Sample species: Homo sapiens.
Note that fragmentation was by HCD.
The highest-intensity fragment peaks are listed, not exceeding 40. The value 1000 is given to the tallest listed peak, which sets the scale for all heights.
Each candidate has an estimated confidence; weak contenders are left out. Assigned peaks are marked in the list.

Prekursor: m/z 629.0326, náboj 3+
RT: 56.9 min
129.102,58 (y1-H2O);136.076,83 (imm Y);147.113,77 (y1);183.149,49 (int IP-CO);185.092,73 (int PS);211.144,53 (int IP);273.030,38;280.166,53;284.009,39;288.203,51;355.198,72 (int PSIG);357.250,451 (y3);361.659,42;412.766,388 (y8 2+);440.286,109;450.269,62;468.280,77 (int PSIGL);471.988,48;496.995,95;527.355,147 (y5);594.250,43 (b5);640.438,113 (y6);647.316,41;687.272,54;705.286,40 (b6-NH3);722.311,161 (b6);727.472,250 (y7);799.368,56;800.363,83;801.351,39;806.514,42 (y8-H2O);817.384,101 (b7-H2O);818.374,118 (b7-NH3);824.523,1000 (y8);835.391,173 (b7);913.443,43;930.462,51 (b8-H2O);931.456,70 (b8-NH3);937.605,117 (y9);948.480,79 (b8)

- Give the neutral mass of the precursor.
  That works out to 1884.076 Da: (m/z − 1.00728) × 3.

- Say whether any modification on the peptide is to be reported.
  No reportable modification.

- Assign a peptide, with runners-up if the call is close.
  STYNQQLIIPSIGLPLK (confidence 99%)

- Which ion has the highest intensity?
  m/z 824.523 is due to y8, that is, the last 8 residues (PSIGLPLK), charge 1+.